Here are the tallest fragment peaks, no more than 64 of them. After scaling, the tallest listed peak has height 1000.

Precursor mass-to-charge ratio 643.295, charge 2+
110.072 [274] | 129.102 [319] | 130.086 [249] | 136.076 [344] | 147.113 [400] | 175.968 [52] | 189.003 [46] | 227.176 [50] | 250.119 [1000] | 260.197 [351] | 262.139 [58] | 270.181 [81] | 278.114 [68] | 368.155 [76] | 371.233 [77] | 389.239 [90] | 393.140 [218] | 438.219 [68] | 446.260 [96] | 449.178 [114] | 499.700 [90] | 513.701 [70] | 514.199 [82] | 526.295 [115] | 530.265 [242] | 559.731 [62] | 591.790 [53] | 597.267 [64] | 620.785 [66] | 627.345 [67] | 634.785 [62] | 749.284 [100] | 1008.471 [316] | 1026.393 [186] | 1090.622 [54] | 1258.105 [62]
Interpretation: [Carbamidomethyl]-GYDEHTHELK [75%]
Ion assignments: y1+ at 147.113, y2+ at 260.197, y3+ at 389.239, y4+ at 526.295, y5+ at 627.345, y8+ at 1008.471, b2+ at 278.114, b3+ at 393.140, b7++ at 449.178, b8+ at 1026.393, b8++ at 513.701, y1-H2O+ at 129.102, y1-NH3+ at 130.086, y3-H2O+ at 371.233, y7-H2O++ at 438.219, a2+ at 250.119, prec-NH3++ at 634.785, internal EHT at 368.155, imm. H at 110.072, imm. Y at 136.076, b8++ isotope at 514.199

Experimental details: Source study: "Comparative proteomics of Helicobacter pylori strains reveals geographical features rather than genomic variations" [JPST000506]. Sample details: organism: Helicobacter pylori. The proteins underwent trypsin digestion.